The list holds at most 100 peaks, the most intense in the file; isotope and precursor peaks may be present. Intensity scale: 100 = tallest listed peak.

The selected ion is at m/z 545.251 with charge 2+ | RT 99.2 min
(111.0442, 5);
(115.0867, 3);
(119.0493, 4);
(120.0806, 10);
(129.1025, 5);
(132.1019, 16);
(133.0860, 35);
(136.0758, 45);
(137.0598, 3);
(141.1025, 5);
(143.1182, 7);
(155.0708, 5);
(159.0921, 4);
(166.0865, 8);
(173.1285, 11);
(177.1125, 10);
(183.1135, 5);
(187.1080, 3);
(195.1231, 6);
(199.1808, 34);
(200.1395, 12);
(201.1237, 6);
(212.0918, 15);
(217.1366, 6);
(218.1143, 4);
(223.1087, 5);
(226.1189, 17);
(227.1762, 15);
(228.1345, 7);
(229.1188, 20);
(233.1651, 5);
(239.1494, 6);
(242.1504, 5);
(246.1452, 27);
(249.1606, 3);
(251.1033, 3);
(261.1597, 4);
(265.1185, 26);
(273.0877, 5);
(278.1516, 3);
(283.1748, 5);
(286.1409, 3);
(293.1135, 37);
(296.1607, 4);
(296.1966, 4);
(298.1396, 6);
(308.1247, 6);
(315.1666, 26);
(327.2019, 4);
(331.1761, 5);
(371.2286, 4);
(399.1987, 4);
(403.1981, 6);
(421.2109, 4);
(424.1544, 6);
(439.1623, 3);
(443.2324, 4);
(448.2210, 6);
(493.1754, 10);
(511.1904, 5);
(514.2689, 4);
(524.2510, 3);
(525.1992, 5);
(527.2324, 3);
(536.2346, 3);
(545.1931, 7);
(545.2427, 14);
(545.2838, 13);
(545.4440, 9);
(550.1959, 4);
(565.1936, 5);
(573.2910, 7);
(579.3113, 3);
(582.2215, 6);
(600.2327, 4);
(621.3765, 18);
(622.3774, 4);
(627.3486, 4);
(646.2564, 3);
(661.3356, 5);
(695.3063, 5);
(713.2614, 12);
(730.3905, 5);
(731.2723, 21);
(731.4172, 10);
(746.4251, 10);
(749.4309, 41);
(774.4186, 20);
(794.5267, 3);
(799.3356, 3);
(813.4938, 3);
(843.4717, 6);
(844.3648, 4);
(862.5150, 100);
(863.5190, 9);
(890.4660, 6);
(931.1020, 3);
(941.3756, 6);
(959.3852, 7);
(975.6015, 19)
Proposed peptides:
1. YEMSYGLNI, 99%
Theoretical neutral mass: 1088.4848 Da
Share of listed intensity explained: 26%
Cleavages seen: 6 of 8
Order taken from the database: Y1-E2, Y5-G6
Fragment ions: y1+ at 132.1019; imm. Y at 136.0758; y2-H2O+ at 228.1345; y2-NH3+ at 229.1188; y2+ at 246.1452; a2+ at 265.1185; b2+ at 293.1135; internal-SYG at 308.1247; internal-SYGL at 421.2109; b3+ at 424.1544; internal-MSYG at 439.1623; internal-YGLN at 448.2210; b4-H2O+ at 493.1754; b4+ at 511.1904; y5+ at 579.3113; b6-H2O+ at 713.2614; b6+ at 731.2723; b8-NH3+ at 941.3756

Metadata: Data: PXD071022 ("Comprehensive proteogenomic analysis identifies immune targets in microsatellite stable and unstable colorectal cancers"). In terms of species, the sample is from Homo sapiens. Sample conditions: material: primary tumor tissue (large intestine); clinical group: mucinous adenocarcinoma; extract: HLA class I peptides (W6/32 immunoprecipitation). Digestion: none; peptides measured without protease treatment. Instrument: Orbitrap Ascend.